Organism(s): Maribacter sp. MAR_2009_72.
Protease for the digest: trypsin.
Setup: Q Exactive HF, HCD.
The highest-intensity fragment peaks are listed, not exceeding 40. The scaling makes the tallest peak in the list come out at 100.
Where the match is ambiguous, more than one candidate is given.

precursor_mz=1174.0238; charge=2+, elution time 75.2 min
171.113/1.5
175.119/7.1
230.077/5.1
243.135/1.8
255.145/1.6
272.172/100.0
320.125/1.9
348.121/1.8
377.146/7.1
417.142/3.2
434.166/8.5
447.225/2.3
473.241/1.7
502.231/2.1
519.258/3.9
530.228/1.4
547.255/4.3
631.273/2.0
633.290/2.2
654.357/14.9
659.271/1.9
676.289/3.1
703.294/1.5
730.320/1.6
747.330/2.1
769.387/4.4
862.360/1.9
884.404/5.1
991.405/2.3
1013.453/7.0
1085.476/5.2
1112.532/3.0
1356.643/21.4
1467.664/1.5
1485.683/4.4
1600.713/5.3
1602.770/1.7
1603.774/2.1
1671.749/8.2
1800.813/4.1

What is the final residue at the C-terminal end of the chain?
Arginine, i.e. R.

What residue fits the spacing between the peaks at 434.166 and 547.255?
Measured gap 113.089 versus residue mass 113.084: a match to leucine or isoleucine (L/I).

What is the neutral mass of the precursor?
From (m/z − 1.00728) × 2 we get 2346.033 Da.

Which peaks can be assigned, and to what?
y1 +R = 175.119, y2 +P = 272.172, y6 = 654.357, y7 +D = 769.387, y8 +D = 884.404, y9 +E = 1013.453, y10 +V = 1112.532, y12 +PF = 1356.643, y13 +E = 1485.683, y14 +D = 1600.713, y15 +A = 1671.749, y16 +E = 1800.813, b2 +ND = 230.077, b3 +F = 377.146, b4 +G = 434.166, b5 +L = 547.255, b6 +E = 676.289, b7 +A = 747.330, b8 +D = 862.360, b9 +E = 991.405, y2-NH3 = 255.145, y13-H2O = 1467.664, b4-NH3 = 417.142, b5-NH3 = 530.228, b6-NH3 = 659.271, a5 = 519.258, int GL = 171.113, int LE = 243.135, int DFG = 320.125, int FGLE = 447.225, int EPFV = 473.241, int PFVEDD = 703.294

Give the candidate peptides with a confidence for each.
NDFGLEADEPFVEDDGPLDPR (99%)

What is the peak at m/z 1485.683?
That peak, m/z 1485.683, is y13: the last 13 residues (EPFVEDDGPLDPR), charge 1+.

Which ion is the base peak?
Assignment for m/z 272.172: y2, i.e. the last 2 residues (PR), charge 1+.